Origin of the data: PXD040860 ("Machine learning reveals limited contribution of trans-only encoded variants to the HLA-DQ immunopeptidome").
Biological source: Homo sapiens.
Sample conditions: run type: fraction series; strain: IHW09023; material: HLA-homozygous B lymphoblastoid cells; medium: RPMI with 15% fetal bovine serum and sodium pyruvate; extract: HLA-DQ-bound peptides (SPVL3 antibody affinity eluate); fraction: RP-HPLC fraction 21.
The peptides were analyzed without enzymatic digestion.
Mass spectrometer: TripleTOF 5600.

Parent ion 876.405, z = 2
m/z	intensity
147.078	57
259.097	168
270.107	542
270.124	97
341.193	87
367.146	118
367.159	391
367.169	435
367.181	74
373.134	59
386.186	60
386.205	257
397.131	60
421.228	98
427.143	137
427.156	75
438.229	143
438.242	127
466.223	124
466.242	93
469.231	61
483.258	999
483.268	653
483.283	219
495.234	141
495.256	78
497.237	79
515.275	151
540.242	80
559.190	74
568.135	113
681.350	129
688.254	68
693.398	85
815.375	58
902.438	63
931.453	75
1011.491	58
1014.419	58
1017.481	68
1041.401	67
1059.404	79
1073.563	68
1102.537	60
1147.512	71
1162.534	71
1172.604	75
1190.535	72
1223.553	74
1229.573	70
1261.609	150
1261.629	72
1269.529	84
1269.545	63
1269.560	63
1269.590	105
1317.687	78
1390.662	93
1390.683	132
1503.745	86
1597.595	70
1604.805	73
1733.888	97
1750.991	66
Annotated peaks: 386.205 = y4, 483.258 = y5, 693.398 = y7, 259.097 = b2, 688.254 = b7, 1059.404 = b10, 1269.545 = b12, 427.143 = b4-H2O, 1041.401 = b10-H2O, 270.107 = internal-PGD, 373.134 = internal-EAGD, 469.231 = internal-EELP
Putative peptide: EEGEAGDEELPLPPGDV-[-0.9840]
Estimated probability: 0.90
Chemical formula: C74H114N18O31
Theoretical neutral mass: 1750.7897 Da
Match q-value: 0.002
From protein: Phosphatidylinositol 4-kinase type 2-beta (PI4K2B, Q8TCG2)
Location: 55-71
Organism: Homo sapiens
Measured neutral mass: 1750.795 Da
Order not fixed by the main ion series: G3-D7, E8-L10, P11-L12, P14-V17